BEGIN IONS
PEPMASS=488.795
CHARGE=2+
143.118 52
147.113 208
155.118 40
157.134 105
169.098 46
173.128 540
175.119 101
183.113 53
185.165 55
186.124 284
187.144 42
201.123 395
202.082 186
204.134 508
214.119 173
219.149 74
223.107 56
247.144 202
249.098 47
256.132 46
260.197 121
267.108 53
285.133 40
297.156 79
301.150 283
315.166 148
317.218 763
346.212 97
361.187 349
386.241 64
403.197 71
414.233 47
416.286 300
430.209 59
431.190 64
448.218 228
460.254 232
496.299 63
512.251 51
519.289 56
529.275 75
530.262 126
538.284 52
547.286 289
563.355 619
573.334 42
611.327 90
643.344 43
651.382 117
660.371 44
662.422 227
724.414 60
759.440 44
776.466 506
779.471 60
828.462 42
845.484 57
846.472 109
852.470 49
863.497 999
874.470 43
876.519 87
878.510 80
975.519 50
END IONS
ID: ISNVFVIGK (confident)
Modifications: none
Theoretical neutral mass: 975.5753 Da
Explained intensity: 76%
Protein: Small ribosomal subunit protein eS4 (rps-4, Q9N3X2)
Residues: 221-229
Species: Caenorhabditis elegans
Matched peaks: {"863.497": "y(8)", "317.218": "y(3)", "563.355": "y(5)", "173.128": "a(2)", "204.134": "y(2)", "776.466": "y(7)", "201.123": "b(2)", "361.187": "int. NVF", "416.286": "y(4)", "186.124": "y(2)-H2O", "301.150": "int. SNV", "460.254": "int. NVFV", "448.218": "int. SNVF", "662.422": "y(6)", "147.113": "y(1)", "247.144": "int. VF", "202.082": "int. SN", "214.119": "int. NV", "315.166": "b(3)", "846.472": "y(8)-NH3", "346.212": "int. VFV", "297.156": "b(3)-H2O", "219.149": "int. VF-CO", "386.241": "a(4)", "845.484": "y(8)-H2O", "183.113": "b(2)-H2O", "414.233": "b(4)", "759.440": "y(7)-NH3", "660.371": "b(6)", "643.344": "b(6)-NH3"}

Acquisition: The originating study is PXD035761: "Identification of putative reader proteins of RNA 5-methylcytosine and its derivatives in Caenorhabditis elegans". Sample from Caenorhabditis elegans. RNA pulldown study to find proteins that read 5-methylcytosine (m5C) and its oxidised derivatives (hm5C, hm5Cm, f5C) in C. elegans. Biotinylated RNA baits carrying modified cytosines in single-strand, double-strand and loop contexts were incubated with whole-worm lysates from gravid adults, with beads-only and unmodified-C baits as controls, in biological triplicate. The sample: material: whole worm lysate, RNA bait pulldown; time: gravid adult; medium: NGM plates with E. coli HB101. Protein digestion was performed with trypsin. Measurements were performed with Q Exactive as the instrument. Multiply charged fragments may be listed at their singly charged m/z, since the data were charge-deconvoluted.